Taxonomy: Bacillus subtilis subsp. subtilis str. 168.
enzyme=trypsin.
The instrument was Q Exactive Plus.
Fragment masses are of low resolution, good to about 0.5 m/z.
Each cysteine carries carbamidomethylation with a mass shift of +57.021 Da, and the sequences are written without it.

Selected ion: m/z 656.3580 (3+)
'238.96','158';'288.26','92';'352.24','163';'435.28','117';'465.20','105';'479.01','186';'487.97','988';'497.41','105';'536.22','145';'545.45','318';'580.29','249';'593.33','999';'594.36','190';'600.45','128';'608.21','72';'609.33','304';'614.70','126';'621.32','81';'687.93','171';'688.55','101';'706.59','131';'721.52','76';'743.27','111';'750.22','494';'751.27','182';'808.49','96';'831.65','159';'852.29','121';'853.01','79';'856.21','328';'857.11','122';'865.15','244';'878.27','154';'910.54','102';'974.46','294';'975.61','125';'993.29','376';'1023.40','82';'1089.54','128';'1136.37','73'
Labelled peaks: 288.26 -> y2 +IR, 435.28 -> y3 +M[Oxidation], 536.22 -> y4 +T, 593.33 -> y5 +G, 974.46 -> y9, 487.97 -> y9^2, 1089.54 -> y10 +D, 545.45 -> y10^2, 609.33 -> y11^2 +Q, 808.49 -> y15^2, 865.15 -> y16^2 +L, 238.96 -> b2 +[Delta:H(2)C(2)]-VL, 352.24 -> b3 +L, 465.20 -> b4 +I, 580.29 -> b5 +D, 750.22 -> b7 +AV, 993.29 -> b9 +QD, 497.41 -> b9^2, 687.93 -> b13^2, 600.45 -> y11-H2O^2, 831.65 -> b16-H2O^2, 594.36 -> y5 iso1, 751.27 -> b7 iso1, 975.61 -> y9 iso1
Likeliest peptide: [Delta:H(2)C(2)]-VLLIDAVQDPGNLGTM[Oxidation]IR [85%]
PTMs: an acetaldehyde adduct on the N-terminus and oxidation on M16
Monoisotopic mass: 1966.0557 Da
Error: -1.8 ppm
Bond coverage: 11 of 17
Protein's organism: Bacillus subtilis
Precursor neutral mass: 1966.052 Da